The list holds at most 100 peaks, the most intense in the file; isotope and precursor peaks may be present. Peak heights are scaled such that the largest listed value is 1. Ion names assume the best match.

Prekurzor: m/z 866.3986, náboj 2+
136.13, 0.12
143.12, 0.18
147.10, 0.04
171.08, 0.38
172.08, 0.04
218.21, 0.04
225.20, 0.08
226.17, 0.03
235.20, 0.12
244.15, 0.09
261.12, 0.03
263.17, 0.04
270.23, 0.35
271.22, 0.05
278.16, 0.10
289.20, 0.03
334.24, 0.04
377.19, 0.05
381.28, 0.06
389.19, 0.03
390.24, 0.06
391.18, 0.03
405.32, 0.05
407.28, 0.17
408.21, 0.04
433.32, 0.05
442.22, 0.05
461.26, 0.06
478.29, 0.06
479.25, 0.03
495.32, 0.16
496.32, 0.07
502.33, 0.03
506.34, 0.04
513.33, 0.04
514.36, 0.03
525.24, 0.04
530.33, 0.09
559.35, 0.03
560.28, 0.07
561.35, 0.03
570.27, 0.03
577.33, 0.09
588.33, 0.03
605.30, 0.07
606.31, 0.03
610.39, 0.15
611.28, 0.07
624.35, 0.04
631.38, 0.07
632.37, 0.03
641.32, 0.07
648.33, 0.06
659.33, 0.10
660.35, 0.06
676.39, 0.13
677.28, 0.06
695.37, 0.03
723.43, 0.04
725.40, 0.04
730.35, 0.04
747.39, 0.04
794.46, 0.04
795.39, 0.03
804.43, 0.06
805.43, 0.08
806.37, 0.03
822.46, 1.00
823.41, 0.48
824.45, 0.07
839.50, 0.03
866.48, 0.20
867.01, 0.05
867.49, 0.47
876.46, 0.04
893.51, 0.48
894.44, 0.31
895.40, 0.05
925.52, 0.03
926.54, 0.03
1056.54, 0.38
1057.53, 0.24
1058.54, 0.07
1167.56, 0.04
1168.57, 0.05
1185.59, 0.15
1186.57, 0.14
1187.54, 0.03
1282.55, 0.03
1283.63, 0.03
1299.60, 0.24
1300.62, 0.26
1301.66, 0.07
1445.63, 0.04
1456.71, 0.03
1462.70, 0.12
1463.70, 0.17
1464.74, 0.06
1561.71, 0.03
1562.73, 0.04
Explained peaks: 147.10 [y1]; 218.21 [y2]; 381.28 [y3]; 495.32 [y4]; 610.39 [y5]; 725.40 [y6]; 822.46 [y7]; 893.51 [y8]; 1056.54 [y9]; 1185.59 [y10]; 1299.60 [y11]; 1462.70 [y12]; 1561.71 [y13]; 171.08 [b2]; 270.23 [b3]; 433.32 [b4]; 676.39 [b6]; 839.50 [b7]; 478.29 [y4-NH3]; 804.43 [y7-H2O]; 805.43 [y7-NH3]; 876.46 [y8-NH3]; 1167.56 [y10-H2O]; 1168.57 [y10-NH3]; 1282.55 [y11-NH3]; 1445.63 [y12-NH3]; 530.33 [b5-NH3]; 659.33 [b6-NH3]; 143.12 [a2]; 405.32 [a4]; 648.33 [a6]; 136.13 [imm Y]; 496.32 [y4 iso1]; 611.28 [y5 iso1]; 677.28 [b6 iso1]; 806.37 [y7-NH3 iso1]; 823.41 [y7 iso1]; 894.44 [y8 iso1]; 1057.53 [y9 iso1]; 1186.57 [y10 iso1]
Peptide call: AVVYNEYAPDDNYAK (99%)
Formula: C78H110N18O27
Explained intensity: 62%
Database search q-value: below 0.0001
Source protein: Alcohol dehydrogenase zinc-binding domain protein (Nmar_1622, A9A640)
Protein positions: 3-17
Taxon: Nitrosopumilus maritimus
Precursor neutral mass: 1730.783 Da
Residues whose order the peaks leave open: A1-V2

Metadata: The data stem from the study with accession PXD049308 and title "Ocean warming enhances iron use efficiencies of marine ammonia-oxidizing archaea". Taxonomy: Nitrosopumilus maritimus SCM1. Sample conditions: strain: SCM1; material: whole cells; medium: trace metal clean medium with 1 mM ammonia. The protein sample was treated with trypsin for digestion. Acquisition instrument: Orbitrap Fusion. Fragment tolerance: 0.5 m/z.